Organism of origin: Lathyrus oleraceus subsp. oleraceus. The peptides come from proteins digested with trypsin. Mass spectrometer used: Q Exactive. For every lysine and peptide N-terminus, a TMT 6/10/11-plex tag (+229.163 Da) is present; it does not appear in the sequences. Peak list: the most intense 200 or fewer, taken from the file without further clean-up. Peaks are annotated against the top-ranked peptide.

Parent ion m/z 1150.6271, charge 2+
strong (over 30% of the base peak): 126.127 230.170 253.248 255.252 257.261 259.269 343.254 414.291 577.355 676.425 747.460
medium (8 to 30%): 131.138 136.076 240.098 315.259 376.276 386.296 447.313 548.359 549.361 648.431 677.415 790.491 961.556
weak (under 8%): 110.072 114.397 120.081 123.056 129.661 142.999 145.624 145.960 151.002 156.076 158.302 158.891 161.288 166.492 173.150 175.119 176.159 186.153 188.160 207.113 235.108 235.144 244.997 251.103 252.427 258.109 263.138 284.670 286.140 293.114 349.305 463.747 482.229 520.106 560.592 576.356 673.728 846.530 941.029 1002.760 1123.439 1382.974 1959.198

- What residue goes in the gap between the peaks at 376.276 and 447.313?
  Spacing 71.037 -> alanine (A), residue mass 71.037.

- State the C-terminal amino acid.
  K (lysine).

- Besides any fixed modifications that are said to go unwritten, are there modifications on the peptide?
  No modification to report.

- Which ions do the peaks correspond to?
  [(126.127, "reporter"), (131.138, "reporter"), (136.076, "Imm-Y"), (207.113, "AY-CO internal"), (230.170, "intact tag"), (235.108, "AY internal"), (235.144, "YV-CO internal"), (240.098, "EQ-H2O internal"), (258.109, "EQ internal"), (263.138, "YV internal"), (286.140, "AVD internal"), (293.114, "YE internal"), (315.259, "a1"), (343.254, "b1"), (376.276, "y1"), (386.296, "a2"), (414.291, "b2"), (447.313, "y2"), (548.359, "y3"), (549.361, "a3"), (577.355, "b3"), (648.431, "a4"), (676.425, "b4"), (747.460, "b5"), (790.491, "y5"), (846.530, "b6"), (961.556, "b7")]

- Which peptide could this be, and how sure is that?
  LAYVAVDYEQELETAK (confident)